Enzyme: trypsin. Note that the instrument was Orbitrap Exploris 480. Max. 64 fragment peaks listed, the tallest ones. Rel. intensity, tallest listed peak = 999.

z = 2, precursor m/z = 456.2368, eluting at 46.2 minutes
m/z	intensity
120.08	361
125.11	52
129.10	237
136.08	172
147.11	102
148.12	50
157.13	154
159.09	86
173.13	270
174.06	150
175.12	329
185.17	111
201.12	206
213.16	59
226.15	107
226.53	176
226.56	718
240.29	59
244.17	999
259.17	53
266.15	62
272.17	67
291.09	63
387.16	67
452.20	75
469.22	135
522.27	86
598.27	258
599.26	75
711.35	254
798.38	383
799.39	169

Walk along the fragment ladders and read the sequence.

The 2+ precursor ion, m/z 456.2368, has neutral mass 910.459 Da.

Reading from the C-terminal end, the y series starts at water plus a proton (19.018):
y1 175.12: +156.10 = R
y3 469.22: +294.10 = a gap (could be F + M(+15.99), or M + Y, in either order)
y4 598.27: +129.05 = E
y5 711.35: +113.08 = L/I
y6 798.38: +87.03 = S
The last y ion falls 113.09 short of MH+, which corresponds to L/I

So far the sequence reads LSLE[gap 294.10]R, with masses in place of the unread parts. L = Leu or Ile.

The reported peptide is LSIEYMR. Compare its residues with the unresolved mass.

294.10 = YM (calculated 294.104)
Total: 910.458 Da calculated, 910.459 Da from the precursor.

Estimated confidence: 0.99
Fragment assignments:
  136.08 immonium Y
  173.13 a2
  175.12 y1
  201.12 b2
  452.20 y3-NH3
  469.22 y3
  598.27 y4
  711.35 y5
  798.38 y6